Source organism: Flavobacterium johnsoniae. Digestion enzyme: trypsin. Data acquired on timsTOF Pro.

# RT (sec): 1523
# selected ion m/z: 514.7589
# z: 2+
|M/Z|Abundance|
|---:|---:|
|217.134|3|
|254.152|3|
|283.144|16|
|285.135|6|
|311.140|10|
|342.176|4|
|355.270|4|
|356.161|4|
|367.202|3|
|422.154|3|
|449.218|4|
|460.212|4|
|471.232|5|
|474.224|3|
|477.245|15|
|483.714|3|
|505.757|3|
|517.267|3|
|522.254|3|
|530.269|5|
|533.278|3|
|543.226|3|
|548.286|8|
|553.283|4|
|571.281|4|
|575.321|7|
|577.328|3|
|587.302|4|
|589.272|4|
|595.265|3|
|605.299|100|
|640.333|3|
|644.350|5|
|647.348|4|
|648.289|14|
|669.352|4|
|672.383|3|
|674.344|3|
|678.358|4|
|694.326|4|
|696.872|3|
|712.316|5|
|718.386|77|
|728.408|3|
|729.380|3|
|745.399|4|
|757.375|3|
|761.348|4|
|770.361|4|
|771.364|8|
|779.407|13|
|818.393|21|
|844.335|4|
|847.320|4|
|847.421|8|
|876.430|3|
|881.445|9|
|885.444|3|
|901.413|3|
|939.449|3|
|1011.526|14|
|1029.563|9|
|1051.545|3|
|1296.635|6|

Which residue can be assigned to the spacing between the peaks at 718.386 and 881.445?
Gap 163.059: tyrosine (Y), residue mass 163.063.

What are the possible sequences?
FYIGAGTSGR (confidence 99%)

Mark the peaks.
ion	m/z
a2	283.144
b2	311.140
y5-NH3	460.212
y5	477.245
p-H2O++	505.757
y6-H2O	530.269
y6	548.286
y7	605.299
y8	718.386
y9	881.445

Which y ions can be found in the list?
y5, y6, y7, y8 and y9.

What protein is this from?
N-acetylmuramic acid 6-phosphate etherase (murQ, A0A1M5J499), residues 65 to 74.

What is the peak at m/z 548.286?
That's y6 at m/z 548.286, in other words the last 6 residues (AGTSGR), charge 1+.